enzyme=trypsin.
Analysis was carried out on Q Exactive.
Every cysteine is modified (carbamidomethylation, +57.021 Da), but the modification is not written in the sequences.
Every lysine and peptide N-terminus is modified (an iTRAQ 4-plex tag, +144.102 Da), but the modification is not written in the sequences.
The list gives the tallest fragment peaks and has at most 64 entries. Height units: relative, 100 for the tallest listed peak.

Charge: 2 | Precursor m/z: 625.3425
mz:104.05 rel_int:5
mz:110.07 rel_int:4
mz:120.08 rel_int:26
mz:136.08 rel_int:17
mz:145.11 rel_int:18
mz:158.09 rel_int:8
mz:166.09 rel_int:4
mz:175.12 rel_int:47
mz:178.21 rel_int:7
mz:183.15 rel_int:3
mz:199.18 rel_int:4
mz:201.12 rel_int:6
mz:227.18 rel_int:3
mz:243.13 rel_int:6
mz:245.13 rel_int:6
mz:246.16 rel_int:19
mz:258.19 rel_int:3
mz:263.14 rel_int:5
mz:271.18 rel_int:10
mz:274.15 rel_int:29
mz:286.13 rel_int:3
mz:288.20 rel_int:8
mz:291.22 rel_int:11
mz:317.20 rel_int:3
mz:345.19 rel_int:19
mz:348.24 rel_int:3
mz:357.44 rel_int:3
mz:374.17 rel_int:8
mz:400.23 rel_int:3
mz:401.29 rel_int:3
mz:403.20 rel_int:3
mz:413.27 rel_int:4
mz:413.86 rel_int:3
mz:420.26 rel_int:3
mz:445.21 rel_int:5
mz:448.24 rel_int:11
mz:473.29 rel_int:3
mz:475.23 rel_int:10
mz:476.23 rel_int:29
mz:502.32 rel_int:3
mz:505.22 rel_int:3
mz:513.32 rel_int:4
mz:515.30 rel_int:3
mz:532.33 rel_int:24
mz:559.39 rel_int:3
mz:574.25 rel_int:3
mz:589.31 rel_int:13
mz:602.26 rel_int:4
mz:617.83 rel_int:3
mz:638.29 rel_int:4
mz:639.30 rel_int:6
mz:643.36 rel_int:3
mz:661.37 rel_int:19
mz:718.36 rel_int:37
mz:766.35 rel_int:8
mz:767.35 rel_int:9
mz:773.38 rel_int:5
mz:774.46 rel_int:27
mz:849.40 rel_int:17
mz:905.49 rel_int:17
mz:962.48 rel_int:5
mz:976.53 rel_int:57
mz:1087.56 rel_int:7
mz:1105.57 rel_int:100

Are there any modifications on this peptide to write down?
No modification to report.

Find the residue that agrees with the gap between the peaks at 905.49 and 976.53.
Observed difference: 71.04. Matching residue: alanine (A). Residue mass: 71.04.

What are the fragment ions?
175.12  y1 +R
288.20  y2 +L
401.29  y3 +L
532.33  y4 +M
661.37  y5 +E
774.46  y6 +L
905.49  y7 +M
976.53  y8 +A
274.15  b1 +E
345.19  b2 +A
476.23  b3 +M
589.31  b4 +L
718.36  b5 +E
849.40  b6 +M
962.48  b7 +L
158.09  y1-NH3
271.18  y2-NH3
515.30  y4-NH3
643.36  y5-H2O
246.16  a1
317.20  a2
448.24  a3
199.18  internal LL-CO
227.18  internal LL
243.13  internal LE
245.13  internal ML
374.17  internal MLE
445.21  internal AMLE
505.22  internal MLEM
104.05  imm(M)
145.11  cleaved tag

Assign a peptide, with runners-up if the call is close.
{"EAMLEMLLR": "99%"}

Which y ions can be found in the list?
y1, y2, y3, y4, y5, y6, y7 and y8.

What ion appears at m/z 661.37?
m/z: 661.37 | Ion: y5 | Description: the last 5 residues (EMLLR), charge 1+

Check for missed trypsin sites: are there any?
It has none.